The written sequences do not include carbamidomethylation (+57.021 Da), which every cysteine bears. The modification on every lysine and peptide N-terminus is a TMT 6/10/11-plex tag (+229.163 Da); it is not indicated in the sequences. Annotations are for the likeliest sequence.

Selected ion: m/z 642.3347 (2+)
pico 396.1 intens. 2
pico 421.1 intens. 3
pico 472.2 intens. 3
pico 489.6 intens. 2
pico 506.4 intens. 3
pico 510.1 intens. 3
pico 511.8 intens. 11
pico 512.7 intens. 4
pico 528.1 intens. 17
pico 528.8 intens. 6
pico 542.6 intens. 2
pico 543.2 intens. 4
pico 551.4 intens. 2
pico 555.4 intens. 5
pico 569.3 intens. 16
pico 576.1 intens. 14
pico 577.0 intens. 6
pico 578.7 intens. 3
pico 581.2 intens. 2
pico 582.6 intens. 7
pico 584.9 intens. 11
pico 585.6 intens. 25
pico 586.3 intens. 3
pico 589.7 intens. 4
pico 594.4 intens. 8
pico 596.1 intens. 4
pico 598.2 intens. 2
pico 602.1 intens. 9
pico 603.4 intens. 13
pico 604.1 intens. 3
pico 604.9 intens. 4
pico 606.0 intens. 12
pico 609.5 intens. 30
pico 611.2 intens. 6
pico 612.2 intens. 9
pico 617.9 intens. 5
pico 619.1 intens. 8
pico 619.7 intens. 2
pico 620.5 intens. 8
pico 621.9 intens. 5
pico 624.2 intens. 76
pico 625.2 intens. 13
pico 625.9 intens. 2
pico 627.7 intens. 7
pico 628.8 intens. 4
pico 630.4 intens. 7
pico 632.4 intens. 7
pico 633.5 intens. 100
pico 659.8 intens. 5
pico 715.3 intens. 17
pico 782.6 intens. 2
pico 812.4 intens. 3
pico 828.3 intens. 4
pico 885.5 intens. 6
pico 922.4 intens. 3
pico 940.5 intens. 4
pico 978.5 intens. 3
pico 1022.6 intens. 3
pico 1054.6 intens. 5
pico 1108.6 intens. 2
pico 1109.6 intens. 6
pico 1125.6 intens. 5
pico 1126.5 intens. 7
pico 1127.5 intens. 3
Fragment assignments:
y7	812.4
y8	940.5
b2	472.2
b3	586.3
b4	715.3
b5	828.3
b6	885.5
b7	1022.6
b7^2	511.8
b8	1109.6
y5-18	551.4
y8-18	922.4
y5 or b3-17	569.3
precursor-18^2	633.5
Plausible peptides: {"NQNELGHSR": "99%"}
Molecular formula: C49[13C]4H87N18[15N]O18
Calculated monoisotopic mass: 1282.6581 Da
Error: -2.5 ppm
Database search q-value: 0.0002
Protein's organism: Rattus norvegicus
Neutral mass: 1282.655 Da

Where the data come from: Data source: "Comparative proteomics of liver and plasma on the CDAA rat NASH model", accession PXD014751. The sample analysed here came from Rattus norvegicus. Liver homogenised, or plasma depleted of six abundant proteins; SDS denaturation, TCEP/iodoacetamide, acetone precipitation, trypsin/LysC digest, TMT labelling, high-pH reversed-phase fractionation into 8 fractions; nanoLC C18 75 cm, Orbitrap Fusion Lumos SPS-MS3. Conditions of this sample: strain: Han Wistar (RjHan:WI); time: 12 weeks on diet; diet: CDAA and CSAA animals mixed in one TMT plex. Digestion enzyme: trypsin. Fragmentation: CID; instrument: Orbitrap Fusion Lumos. Expect fragment mass errors of up to 0.5 m/z.